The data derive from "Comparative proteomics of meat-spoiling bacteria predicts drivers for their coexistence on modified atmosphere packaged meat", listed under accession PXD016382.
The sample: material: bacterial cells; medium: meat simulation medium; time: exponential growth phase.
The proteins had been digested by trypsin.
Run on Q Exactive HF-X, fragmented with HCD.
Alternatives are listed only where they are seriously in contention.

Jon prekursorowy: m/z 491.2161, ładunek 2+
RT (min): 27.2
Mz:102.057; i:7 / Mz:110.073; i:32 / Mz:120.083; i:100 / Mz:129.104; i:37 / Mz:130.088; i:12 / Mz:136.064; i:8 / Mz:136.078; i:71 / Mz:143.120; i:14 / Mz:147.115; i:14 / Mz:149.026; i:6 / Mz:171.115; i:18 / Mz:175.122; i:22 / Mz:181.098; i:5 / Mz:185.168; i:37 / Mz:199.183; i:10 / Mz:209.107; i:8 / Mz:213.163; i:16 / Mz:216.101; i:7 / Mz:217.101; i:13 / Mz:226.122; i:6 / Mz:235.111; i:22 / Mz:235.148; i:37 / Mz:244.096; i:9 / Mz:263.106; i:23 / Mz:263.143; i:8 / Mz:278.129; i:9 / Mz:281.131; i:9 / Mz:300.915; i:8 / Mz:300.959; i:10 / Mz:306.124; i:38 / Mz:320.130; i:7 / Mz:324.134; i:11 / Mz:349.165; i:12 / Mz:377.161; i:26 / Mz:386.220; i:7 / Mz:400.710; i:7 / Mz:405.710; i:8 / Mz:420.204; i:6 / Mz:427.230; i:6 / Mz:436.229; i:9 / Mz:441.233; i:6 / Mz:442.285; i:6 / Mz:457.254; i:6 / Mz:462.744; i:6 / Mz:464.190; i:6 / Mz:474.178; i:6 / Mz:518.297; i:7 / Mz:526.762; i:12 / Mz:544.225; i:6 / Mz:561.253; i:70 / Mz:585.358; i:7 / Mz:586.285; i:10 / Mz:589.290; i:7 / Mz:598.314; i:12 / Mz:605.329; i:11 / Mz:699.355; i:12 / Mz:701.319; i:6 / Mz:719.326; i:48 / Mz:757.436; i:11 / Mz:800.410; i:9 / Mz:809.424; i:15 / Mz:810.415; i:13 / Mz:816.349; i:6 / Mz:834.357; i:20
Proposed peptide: FDGTPC(+57.02)ER, almost certain
Mods: carbamidomethylation on C6; Intensity explained: 33%; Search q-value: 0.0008; Peptide ends: one end was not made by the enzyme
Annotated peaks:
175.122	y1
561.253	y4
281.131	y4++
719.326	y6
834.357	y7
263.106	b2
320.130	b3
544.225	y4-NH3
701.319	y6-H2O
816.349	y7-H2O
235.111	a2
102.057	E immonium
120.083	F immonium